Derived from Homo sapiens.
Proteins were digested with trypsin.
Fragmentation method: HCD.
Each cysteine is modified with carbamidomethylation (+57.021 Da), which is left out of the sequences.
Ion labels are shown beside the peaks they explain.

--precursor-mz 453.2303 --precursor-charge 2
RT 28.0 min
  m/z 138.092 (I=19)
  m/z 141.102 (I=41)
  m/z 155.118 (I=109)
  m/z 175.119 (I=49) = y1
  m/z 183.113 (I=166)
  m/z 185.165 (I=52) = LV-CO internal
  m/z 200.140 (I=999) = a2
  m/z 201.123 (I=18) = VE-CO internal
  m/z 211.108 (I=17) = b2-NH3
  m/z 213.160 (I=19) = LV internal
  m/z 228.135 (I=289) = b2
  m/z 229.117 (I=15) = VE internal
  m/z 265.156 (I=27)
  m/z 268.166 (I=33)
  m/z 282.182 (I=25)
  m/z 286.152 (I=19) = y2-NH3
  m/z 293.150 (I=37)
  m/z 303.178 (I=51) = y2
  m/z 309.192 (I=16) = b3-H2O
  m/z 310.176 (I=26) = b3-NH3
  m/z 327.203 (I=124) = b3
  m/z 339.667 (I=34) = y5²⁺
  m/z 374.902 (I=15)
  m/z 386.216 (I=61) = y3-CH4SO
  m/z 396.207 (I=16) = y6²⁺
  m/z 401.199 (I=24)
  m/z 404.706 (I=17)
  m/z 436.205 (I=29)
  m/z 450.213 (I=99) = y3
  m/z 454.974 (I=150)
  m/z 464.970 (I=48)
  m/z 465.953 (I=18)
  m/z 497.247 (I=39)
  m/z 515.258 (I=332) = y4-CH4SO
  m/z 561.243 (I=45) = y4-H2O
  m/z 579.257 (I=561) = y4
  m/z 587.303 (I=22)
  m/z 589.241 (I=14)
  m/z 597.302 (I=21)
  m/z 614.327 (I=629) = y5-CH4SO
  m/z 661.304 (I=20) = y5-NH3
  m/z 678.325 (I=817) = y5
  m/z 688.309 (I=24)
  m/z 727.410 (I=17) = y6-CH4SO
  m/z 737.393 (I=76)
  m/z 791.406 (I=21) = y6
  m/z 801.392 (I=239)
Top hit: NLVEM[+15.9949]QR
Assignment confidence: very strong, 99%
Other contenders: none found
Modifications: oxidation on M5 | Theoretical neutral mass: 904.4437 Da | Precursor error: +2.6 ppm | Matched intensity: 78% | Residues whose order the peaks leave open: none